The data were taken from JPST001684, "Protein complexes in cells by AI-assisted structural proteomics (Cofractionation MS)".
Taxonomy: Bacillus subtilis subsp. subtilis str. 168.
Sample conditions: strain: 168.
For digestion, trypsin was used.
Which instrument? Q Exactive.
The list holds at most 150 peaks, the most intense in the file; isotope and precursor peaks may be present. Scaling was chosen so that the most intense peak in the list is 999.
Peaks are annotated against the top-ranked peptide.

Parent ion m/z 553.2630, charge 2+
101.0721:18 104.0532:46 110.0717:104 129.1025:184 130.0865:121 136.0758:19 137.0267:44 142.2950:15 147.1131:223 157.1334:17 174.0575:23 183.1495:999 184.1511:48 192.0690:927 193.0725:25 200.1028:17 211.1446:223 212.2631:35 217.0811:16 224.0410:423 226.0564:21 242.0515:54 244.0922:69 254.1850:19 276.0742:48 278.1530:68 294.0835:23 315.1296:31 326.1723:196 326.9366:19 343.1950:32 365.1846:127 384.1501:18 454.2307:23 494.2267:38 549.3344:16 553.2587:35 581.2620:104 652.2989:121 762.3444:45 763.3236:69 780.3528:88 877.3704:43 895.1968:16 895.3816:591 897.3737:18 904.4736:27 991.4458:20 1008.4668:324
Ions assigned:
mz,ion
147.1131,y(1)
278.1530,y(2)
365.1846,y(3)
494.2267,y(4)
581.2620,y(5)
652.2989,y(6)
780.3528,y(7)
895.3816,y(8)
1008.4668,y(9)
211.1446,b(2)
326.1723,b(3)
454.2307,b(4)
129.1025,y(1)-18
130.0865,y(1)-17
762.3444,y(7)-18
763.3236,y(7)-17
877.3704,y(8)-18
991.4458,y(9)-17
183.1495,a(2)
200.1028,internal QA
217.0811,internal SE
244.0922,internal DQ
315.1296,internal DQA
101.0721,immonium Q
104.0532,immonium M
184.1511,a(2) M+1
Putative IDs:
* PLDQASESMK (confidence 99%)
Modified residues: none
Molecular formula: C45H76N12O18S
Precursor mass error: -0.6 ppm
Intensity explained: 66%
Cleavages seen: 9 of 9
Measured neutral mass: 1104.511 Da
Order not fixed by the main ion series: none